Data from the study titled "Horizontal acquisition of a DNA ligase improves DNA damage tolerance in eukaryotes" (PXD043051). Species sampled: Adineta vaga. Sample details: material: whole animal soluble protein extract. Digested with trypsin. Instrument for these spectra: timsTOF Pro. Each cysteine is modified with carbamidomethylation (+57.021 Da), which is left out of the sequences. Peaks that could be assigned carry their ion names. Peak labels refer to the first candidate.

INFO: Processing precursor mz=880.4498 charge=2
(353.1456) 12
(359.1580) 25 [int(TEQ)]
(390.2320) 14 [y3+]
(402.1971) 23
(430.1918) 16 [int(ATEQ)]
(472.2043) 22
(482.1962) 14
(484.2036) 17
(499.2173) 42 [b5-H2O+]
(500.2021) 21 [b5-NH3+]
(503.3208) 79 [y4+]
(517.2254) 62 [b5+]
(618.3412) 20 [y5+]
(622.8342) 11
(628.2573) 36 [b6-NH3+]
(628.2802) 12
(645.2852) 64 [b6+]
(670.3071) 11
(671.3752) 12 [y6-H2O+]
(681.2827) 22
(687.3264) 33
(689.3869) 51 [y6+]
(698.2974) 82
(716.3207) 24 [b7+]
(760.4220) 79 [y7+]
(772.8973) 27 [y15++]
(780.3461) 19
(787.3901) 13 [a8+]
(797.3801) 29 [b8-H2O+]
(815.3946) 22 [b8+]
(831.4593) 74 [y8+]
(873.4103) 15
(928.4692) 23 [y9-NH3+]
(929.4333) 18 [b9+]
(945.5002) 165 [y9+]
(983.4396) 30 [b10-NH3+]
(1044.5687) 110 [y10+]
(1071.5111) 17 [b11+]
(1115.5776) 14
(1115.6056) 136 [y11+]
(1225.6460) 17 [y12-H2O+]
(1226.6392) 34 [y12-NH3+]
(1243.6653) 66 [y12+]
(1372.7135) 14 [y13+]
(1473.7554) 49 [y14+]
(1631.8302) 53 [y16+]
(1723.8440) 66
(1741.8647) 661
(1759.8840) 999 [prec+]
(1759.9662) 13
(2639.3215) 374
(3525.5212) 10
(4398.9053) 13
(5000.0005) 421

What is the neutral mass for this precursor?
1758.885 Da; that is (m/z − 1.00728) times 2.

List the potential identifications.
- QSATEQAVNAAADLKDK [99%]

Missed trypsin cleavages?
1 altogether: after K15.

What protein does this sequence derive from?
Lea1-C (D4NWE1), residues 21 to 37.

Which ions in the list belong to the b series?
b5, b6, b7, b8, b9 and b11.